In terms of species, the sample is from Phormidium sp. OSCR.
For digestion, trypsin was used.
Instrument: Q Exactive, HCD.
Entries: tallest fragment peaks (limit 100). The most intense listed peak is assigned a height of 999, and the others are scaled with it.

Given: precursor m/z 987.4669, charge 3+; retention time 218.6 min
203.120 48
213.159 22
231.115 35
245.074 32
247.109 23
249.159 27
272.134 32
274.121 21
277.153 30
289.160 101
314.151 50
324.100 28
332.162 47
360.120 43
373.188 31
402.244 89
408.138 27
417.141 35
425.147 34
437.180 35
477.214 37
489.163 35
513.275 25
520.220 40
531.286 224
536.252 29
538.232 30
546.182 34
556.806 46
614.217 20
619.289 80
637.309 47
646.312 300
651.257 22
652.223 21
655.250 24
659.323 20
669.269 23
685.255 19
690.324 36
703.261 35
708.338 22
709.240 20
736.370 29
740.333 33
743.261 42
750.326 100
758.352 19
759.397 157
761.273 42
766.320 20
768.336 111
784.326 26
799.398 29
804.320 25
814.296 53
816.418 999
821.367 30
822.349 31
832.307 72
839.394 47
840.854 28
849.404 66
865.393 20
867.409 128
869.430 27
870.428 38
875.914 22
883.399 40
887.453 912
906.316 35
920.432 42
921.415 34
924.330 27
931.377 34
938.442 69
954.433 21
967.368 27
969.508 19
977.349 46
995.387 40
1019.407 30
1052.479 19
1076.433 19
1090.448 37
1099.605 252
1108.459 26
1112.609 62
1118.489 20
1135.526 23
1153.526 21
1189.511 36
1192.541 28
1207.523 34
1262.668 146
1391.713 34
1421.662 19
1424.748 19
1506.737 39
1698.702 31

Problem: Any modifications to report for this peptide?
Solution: Yes. To be listed: carbamidomethylation on C5 and oxidation on M14.

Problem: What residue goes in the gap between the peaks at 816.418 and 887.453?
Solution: The observed gap, 71.035, agrees with the residue mass of alanine (A), 71.037.

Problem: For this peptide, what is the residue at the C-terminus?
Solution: That is arginine (R).

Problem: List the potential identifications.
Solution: MVTYC(cam)LVAGGTGPM(ox)DEYLVAGIDEINR
Posterior probability: 99%
Runners-up: n/a

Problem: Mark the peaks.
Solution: y7 = 816.418, y8 = 887.453, y5 = 646.312, y10 = 1099.605, y4 = 531.286, y6 = 759.397, y11 = 1262.668, b7 = 867.409, b6 = 768.336, y2 = 289.160, b6-H2O = 750.326, y3 = 402.244, b8 = 938.442, b3-H2O = 314.151, a2 = 203.120, b3 = 332.162, int(PM(ox)D) = 360.120, b8-H2O = 920.432, y13 = 1506.737, y8-NH3 = 870.428, b4-H2O = 477.214, int(PM(ox)DE) = 489.163, b2 = 231.115, int(YC(cam)L) = 437.180, int(GPM(ox)D) = 417.141, int(TYC(cam)) = 425.147, y12 = 1391.713, y2-NH3 = 272.134, int(DE) = 245.074, b16 = 1698.702, int(C(cam)LV) = 373.188, int(YL) = 277.153, int(TYC(cam)L) = 538.232, int(YC(cam)LV) = 536.252, y7-NH3 = 799.398, int(YC(cam)) = 324.100, b12-H2O = 1192.541, int(DEY) = 408.138, int(YL-CO) = 249.159, y4-H2O = 513.275, b5 = 655.250, b11-H2O = 1135.526, y15++ = 875.914, int(LV) = 213.159, int(C(cam)L) = 274.121, int(PM(ox)DEY) = 652.223, b11 = 1153.526, b10 = 1052.479

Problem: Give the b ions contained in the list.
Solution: b2, b3, b5, b6, b7, b8, b10, b11 and b16.

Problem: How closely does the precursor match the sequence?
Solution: Calc. m/z 987.4661, error +0.8 ppm.

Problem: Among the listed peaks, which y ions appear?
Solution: y2, y3, y4, y5, y6, y7, y8, y10, y11, y12, y13 and y15.

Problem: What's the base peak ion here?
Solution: m/z 816.418 is due to y7, that is, the last 7 residues (GIDEINR), charge 1+.